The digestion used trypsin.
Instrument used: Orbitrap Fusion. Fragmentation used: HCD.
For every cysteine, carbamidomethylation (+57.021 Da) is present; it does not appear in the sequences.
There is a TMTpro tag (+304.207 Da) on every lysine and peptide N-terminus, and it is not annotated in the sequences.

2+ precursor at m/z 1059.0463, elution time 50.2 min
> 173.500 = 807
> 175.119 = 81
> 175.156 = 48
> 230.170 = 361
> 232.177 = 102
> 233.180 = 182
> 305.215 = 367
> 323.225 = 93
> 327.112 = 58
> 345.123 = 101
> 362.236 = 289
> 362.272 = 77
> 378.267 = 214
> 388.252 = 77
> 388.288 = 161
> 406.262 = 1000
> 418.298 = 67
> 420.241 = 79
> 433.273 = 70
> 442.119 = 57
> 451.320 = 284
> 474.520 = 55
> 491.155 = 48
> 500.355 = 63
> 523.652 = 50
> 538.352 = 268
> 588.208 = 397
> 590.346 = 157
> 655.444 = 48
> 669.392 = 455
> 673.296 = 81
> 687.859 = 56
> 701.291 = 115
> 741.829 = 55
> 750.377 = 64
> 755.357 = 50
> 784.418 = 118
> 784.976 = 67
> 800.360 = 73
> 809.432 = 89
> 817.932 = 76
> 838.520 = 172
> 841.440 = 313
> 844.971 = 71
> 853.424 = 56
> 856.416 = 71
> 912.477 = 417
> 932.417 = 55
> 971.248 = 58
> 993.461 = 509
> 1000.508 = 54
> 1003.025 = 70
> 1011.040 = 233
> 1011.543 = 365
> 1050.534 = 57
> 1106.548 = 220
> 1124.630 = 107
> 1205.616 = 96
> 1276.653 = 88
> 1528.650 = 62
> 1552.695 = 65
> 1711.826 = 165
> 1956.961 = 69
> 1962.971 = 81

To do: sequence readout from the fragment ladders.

The precursor is at m/z 1059.0463, its charge is 2+, and its neutral mass is 2116.078 Da.

y series, C-terminal end first, starting from the mass of water plus a proton (19.018):
y1 451.320: +432.302 = K(+304.21)
y2 538.352: +87.032 = S
y3 669.392: +131.040 = M
y4 784.418: +115.026 = D
y5 841.440: +57.022 = G
y6 912.477: +71.037 = A
y7 1011.543: +99.066 = V
y8 1124.630: +113.087 = L/I
y(n) 1711.826: +587.196 = a gap, not read here
Beyond the last y ion, up to the whole peptide (MH+): 405.26 = T with the terminal +304.21

b series read N-terminus first; origin at a proton (1.007):
b1 406.262: +405.255 = T with the terminal +304.21
b3 590.346: +184.084 = a gap (could be P + S, in either order)
b4 750.377: +160.031 = C(+57.02)
b6 993.461: +243.084 = a gap (could be D + Q, or E + N, or G + W, in either order)
b7 1106.548: +113.087 = L/I
b8 1205.616: +99.068 = V
b9 1276.653: +71.037 = A

So far the sequence reads T<184.084>C<243.084>LVAGDMSK, with masses in place of the unread parts. Mass does not tell L from I, so L stands for either.

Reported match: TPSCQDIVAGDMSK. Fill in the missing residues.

184.084 = PS (calculated 184.085)
243.084 = QD (calculated 243.086)
The whole peptide comes to 2116.079 Da, against 2116.078 measured.

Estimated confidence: 0.99
Fragment ions:
mz,ion
305.215,whole tag
327.112,internal PSC-H2O
345.123,internal PSC
378.267,a1
406.262,b1
451.320,y1
491.155,internal SCQD
538.352,y2
588.208,internal PSCQD
590.346,b3
669.392,y3
701.291,internal PSCQDI
750.377,b4
784.418,y4
841.440,y5
856.416,y13(2+)
912.477,y6
993.461,b6
1011.543,y7
1050.534,prec-NH3(2+)
1106.548,b7
1124.630,y8
1205.616,b8
1276.653,b9
1711.826,y13